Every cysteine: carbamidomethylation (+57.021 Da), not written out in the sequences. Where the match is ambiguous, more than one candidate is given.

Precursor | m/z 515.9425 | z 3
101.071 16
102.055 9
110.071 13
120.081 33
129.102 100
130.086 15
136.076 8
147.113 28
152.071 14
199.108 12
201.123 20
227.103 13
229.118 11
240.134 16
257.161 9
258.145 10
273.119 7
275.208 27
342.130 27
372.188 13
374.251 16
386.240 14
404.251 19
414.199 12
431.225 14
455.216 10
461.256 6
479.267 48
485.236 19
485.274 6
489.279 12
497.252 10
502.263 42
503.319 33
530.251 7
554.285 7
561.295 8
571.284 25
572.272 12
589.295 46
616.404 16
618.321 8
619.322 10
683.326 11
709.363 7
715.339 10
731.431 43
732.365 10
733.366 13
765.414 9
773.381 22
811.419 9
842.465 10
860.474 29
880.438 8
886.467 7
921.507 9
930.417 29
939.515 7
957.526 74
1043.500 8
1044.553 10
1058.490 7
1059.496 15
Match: N[Deamidated]IDKN[Deamidated]VEDIKLN[Deamidated]K
Match confidence: 45%
Not ruled out: N[Deamidated]IDKNVEDIKLN[Deamidated]K as its M+1 isotope [40%]
Precursor neutral mass: 1544.806 Da
Labelled peaks, taking the likeliest candidate:
101.071 16 unknown
102.055 9 immonium E
110.071 13 unknown
120.081 33 unknown
129.102 100 y1-H2O
130.086 15 y1-NH3
136.076 8 unknown
147.113 28 y1
152.071 14 unknown
199.108 12 unknown
201.123 20 a2
227.103 13 unknown
229.118 11 b2
240.134 16 unknown
257.161 9 unknown
258.145 10 unknown
273.119 7 unknown
275.208 27 unknown
342.130 27 unknown
372.188 13 unknown
374.251 16 unknown
386.240 14 unknown
404.251 19 unknown
414.199 12 unknown
431.225 14 unknown
455.216 10 b4-NH3
461.256 6 unknown
479.267 48 unknown
485.236 19 unknown
485.274 6 unknown
489.279 12 unknown
497.252 10 unknown
502.263 42 unknown
503.319 33 y4
530.251 7 unknown
554.285 7 unknown
561.295 8 unknown
571.284 25 unknown
572.272 12 unknown
589.295 46 unknown
616.404 16 y5
618.321 8 unknown
619.322 10 unknown
683.326 11 unknown
709.363 7 unknown
715.339 10 unknown
731.431 43 y6
732.365 10 unknown
733.366 13 unknown
765.414 9 unknown
773.381 22 unknown
811.419 9 unknown
842.465 10 y7-H2O
860.474 29 y7
880.438 8 unknown
886.467 7 unknown
921.507 9 unknown
930.417 29 unknown
939.515 7 unknown
957.526 74 unknown
1043.500 8 b9
1044.553 10 unknown
1058.490 7 unknown
1059.496 15 unknown

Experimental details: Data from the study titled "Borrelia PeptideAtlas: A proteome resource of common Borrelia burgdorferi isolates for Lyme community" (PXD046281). The sample is from Borreliella burgdorferi. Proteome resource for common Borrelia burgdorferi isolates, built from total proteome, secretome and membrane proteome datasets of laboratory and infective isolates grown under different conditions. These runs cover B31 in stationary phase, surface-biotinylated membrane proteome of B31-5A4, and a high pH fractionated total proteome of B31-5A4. Sample conditions: run type: fraction series; strain: B31-5A4; extract: total proteome, high pH reversed-phase fractionation; fraction: fraction 9.